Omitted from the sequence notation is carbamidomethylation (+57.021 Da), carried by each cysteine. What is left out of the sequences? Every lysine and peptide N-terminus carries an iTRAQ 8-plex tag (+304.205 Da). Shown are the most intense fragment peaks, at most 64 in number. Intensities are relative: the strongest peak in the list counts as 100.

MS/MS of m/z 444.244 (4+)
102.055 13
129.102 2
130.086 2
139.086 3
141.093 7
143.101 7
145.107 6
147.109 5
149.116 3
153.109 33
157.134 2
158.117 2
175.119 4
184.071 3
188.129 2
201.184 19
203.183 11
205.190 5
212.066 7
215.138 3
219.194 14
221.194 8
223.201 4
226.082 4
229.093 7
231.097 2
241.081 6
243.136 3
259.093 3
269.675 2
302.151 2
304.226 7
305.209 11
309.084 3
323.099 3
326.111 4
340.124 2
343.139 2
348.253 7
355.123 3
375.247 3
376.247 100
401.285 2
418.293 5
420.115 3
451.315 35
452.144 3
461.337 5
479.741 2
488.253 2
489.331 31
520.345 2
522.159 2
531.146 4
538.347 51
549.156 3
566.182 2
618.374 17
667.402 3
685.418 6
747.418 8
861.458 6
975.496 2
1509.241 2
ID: ALEENNNFSK (more likely than not); AIEENNNFSK (less likely)
The I/L forms fit the peaks equally well.
Observed mass: 1772.947 Da
Fragment annotation (best match): immonium E (102.055), int(LE-CO) (215.138), int(NN) (229.093), int(EE-CO) (231.097), int(EE-H2O) (241.081), int(LE) (243.136), int(EE) (259.093), y2 2+ (269.675), cleaved tag (305.209), int(NNN) (343.139), a1 (348.253), b1 (376.247), y1 (451.315), a2 (461.337), b2 (489.331), y2-H2O (520.345), y2 (538.347), b3 (618.374), y3-H2O (667.402), y3 (685.418), b4 (747.418), b5 (861.458), b6 (975.496)

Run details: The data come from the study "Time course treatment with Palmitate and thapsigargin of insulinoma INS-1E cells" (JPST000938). The sample was taken from Rattus rattus. Sample details: material: INS-1E insulinoma cells; strain: INS-1E. Protease: trypsin. The fragmentation method was HCD, and the measurements were made on LTQ Orbitrap Velos.